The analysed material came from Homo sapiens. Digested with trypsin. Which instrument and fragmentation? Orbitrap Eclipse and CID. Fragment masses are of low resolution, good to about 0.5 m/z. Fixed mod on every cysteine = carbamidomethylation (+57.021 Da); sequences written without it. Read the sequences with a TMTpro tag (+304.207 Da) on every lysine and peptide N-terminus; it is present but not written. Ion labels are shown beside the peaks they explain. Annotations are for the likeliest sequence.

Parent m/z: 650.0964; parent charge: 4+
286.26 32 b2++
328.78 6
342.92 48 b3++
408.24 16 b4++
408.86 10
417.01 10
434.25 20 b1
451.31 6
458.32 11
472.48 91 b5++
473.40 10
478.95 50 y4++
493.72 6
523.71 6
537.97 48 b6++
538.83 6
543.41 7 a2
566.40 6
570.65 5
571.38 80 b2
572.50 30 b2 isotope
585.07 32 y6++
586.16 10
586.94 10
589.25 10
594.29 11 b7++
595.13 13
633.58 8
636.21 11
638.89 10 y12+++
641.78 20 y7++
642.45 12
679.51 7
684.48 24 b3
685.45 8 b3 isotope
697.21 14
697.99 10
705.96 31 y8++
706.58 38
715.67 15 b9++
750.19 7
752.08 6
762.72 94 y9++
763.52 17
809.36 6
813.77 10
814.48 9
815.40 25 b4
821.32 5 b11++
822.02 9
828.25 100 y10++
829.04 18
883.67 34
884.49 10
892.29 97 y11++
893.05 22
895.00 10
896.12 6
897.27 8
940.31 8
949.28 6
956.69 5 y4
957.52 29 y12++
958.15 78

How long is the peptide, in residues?
15 amino acid residues.

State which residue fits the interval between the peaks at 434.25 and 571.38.
The spacing comes out at 137.13. That corresponds to histidine (H), residue mass 137.06.

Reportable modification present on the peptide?
No, nothing to report.

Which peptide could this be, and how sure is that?
EHIMQMLQNPDWKYR
Estimated probability: 99%

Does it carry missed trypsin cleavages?
Cleavage did not occur after K13; the total is 1.

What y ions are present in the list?
y4, y6, y7, y8, y9, y10, y11 and y12.

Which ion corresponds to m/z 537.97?
The m/z 537.97 peak is b6++, meaning the first 6 residues (EHIMQM), charge 2+.

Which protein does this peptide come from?
Importin-5 (IPO5, O00410), residues 361 to 375.